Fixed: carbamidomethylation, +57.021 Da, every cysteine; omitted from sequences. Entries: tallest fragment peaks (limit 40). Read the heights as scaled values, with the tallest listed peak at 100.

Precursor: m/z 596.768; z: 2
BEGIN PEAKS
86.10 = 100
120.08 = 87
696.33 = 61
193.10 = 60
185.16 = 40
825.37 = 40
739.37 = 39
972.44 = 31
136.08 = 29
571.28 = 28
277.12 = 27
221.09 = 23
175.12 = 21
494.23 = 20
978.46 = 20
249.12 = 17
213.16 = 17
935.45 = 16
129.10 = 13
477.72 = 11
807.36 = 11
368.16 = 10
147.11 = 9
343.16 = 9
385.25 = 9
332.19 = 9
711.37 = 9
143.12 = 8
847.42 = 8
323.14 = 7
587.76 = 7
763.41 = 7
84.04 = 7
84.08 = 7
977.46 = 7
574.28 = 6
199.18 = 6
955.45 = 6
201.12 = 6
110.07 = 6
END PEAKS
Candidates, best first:
1. GYFETTGFDR - firm
Modifications: none | Calculated monoisotopic mass: 1191.5197 Da | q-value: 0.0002
Fragment annotation:
ion	m/z
E-18 immonium	84.04
F immonium	120.08
Y immonium	136.08
y1	175.12
a2	193.10
b2	221.09
int FE-28	249.12
int FE	277.12
b3	368.16
y8-18^2	477.72
y4	494.23
p-18^2	587.76
y6	696.33
y7-18	807.36
y7	825.37
y8	972.44

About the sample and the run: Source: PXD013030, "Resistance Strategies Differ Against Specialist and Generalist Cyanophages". Conditions of this sample: organism: Synechococcus; treatment: cyanophage infection. Enzymatic digestion was performed using trypsin. The measurements used Q Exactive as the mass spectrometer and HCD for fragmentation.